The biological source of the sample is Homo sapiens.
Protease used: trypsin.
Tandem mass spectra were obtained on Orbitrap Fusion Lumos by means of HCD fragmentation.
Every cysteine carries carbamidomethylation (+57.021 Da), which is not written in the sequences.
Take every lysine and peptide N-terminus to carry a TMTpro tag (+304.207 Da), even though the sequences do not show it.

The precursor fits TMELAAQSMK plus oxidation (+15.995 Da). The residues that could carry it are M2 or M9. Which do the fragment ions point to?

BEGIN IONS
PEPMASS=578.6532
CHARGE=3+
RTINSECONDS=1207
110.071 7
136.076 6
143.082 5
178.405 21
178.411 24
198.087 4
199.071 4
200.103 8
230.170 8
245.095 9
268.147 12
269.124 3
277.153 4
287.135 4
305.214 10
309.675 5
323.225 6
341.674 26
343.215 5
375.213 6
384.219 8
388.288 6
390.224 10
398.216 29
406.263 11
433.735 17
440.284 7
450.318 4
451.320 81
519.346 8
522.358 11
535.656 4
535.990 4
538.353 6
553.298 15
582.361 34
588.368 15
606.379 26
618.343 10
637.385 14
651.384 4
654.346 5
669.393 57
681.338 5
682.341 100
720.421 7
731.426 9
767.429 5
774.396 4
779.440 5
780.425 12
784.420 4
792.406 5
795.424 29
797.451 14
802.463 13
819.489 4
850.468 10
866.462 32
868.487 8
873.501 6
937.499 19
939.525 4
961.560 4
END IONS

The ion evidence from y2 at 582.361, y3 at 669.393 and b3 at 682.341 matches a modified M2 and not a modification on M9. Site assignment: M2 (TM[+15.9949]ELAAQSMK).

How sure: confident, 99%
Interpreted peaks: {"451.320": "y1", "582.361": "y2", "669.393": "y3", "797.451": "y4", "868.487": "y5", "939.525": "y6", "406.263": "b1", "553.298": "b2", "682.341": "b3", "795.424": "b4", "866.462": "b5", "937.499": "b6", "651.384": "y3-H2O", "779.440": "y4-H2O", "780.425": "y4-NH3", "390.224": "y4-H2O 2+", "618.343": "b3-CH4SO", "731.426": "b4-CH4SO", "802.463": "b5-CH4SO", "873.501": "b6-CH4SO", "654.346": "a3", "767.429": "a4", "143.082": "internal AA", "200.103": "internal AQ", "269.124": "internal AQS-H2O", "287.135": "internal AQS", "305.214": "tag ion"}